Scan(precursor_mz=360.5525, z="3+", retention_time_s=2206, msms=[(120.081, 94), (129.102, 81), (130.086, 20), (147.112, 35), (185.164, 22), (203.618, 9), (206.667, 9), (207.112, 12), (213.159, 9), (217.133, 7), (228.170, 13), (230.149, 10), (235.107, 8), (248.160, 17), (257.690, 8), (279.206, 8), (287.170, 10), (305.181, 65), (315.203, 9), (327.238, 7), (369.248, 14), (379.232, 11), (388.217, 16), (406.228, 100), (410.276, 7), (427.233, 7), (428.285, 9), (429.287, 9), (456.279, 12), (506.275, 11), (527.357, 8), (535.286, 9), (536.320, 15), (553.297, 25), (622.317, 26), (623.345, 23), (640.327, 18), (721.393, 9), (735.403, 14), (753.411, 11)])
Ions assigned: 120.081 -> F immonium | 129.102 -> y1-H2O | 130.086 -> y1-NH3 | 147.112 -> y1 | 185.164 -> int(VL-CO) | 203.618 -> y4 2+ | 207.112 -> int(SF-CO) | 213.159 -> int(VL) | 228.170 -> b2 | 230.149 -> y2-H2O | 235.107 -> int(SF) | 248.160 -> y2 | 287.170 -> y3-H2O | 305.181 -> y3 | 327.238 -> b3 | 379.232 -> b7-H2O 2+ | 388.217 -> y4-H2O | 406.228 -> y4 | 428.285 -> int(KVLS) | 527.357 -> b5 | 535.286 -> y5-H2O | 553.297 -> y5 | 622.317 -> y6-H2O | 640.327 -> y6 | 735.403 -> y7-H2O | 753.411 -> y7
Interpretation: VKVLSFTGTK (99%)
Mods: none | Formula: C50H86N12O14 | Monoisotopic mass: 1078.6386 Da | Intensity explained: 82% | Neutral mass: 1078.636 Da

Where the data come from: The analysed material came from Homo sapiens. Enzyme used for proteolysis: trypsin. Note that fragmentation was by HCD.